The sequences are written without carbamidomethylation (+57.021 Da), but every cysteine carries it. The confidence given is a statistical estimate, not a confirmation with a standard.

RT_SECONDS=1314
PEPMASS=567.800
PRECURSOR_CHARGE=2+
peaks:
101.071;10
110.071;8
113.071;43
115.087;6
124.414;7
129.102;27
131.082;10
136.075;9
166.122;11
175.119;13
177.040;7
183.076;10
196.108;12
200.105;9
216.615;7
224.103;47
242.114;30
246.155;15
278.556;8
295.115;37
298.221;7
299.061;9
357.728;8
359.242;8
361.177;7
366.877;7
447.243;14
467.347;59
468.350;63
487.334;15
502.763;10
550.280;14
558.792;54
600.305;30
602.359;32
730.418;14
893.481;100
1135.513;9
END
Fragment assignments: 175.119 (y1 +R), 246.155 (y2 +A), 359.242 (y3 +L), 487.334 (y4 +K), 602.359 (y5 +D), 730.418 (y6 +Q), 893.481 (y7 +Y), 447.243 (y7(2+)), 242.114 (b2 +[+42.0106]-AQ), 502.763 (y8-17(2+)), 224.103 (b2-18), 558.792 (p-18(2+)), 101.071 (immonium Q), 136.075 (immonium Y)
Best match: [+42.0106]-AQYQDKLAR - 0.99
Calculated monoisotopic mass: 1133.5829 Da
Intensity explained: 47%
Bonds covered: 7 of 8
Order not shown by the fragments: A1-Q2

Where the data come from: Sample from Homo sapiens. Conditions of this sample: tag: TAP. Digested with trypsin. The peptide ions were fragmented by HCD.